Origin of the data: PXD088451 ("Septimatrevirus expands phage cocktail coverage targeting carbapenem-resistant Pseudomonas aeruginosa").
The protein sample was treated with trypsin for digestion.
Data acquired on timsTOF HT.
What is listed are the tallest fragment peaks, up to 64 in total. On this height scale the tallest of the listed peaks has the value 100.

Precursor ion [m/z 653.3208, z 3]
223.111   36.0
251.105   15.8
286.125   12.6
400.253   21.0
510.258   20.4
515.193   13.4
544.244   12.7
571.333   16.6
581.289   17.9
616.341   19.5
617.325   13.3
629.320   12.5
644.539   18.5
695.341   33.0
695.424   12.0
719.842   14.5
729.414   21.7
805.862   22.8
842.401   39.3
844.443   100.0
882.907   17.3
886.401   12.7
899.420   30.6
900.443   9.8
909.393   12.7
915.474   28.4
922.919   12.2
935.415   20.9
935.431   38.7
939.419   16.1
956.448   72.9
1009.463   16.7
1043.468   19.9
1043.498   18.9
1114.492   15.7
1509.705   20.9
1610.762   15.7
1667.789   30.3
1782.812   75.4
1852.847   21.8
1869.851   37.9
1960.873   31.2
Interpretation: KGTITDLDASGGFNADFTK
Chance of being right: 0.99
Lower-ranked matches: none in contention
Molecular formula: C85H132N22O31
Calculated monoisotopic mass: 1956.9429 Da
Share of listed intensity explained: 42%
Cleavages seen: 11 of 18
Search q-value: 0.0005
From protein: Uncharacterized protein (PSV3_00297, A0AAF0AN79)
Location: 63-81
Measured neutral mass: 1956.941 Da
Residues the ladder does not order: K1-I4, T5-D6, D16-K19
Ion assignments: y(4) = 510.26; y(5) = 581.29; y(6) = 695.34; y(7) = 842.40; y(8) = 899.42; y(9) = 956.45; y(10) = 1043.47; b(4) = 400.25; b(6) = 616.34; b(7) = 729.41; b(8) = 844.44; b(9) = 915.47; y(9)-NH3 = 939.42